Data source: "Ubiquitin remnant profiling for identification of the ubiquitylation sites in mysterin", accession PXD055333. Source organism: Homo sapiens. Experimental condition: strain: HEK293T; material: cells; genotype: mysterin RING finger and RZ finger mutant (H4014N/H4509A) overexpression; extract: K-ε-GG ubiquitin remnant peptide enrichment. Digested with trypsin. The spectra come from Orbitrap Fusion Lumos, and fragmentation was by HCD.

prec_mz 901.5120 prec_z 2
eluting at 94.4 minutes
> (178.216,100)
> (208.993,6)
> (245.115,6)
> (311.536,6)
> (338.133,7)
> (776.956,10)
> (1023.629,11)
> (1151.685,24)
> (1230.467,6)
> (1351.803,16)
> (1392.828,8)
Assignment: SYSISIGAHLLTLLSAR
P(correct): 90%
Modified residues: none; Elemental formula: C81H136N22O24; Mass error: -0.2 ppm; Backbone bonds with an ion: 4 of 16; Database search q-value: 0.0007; Organism: Homo sapiens; Order taken from the database: S1-S3, S5-I6, G7-A8, H9-R17
Ion assignments:
| m/z | ion |
|---|---|
| 338.133 | b(3) |
| 1023.629 | y(9) |
| 1151.685 | y(11) |
| 1351.803 | y(13) |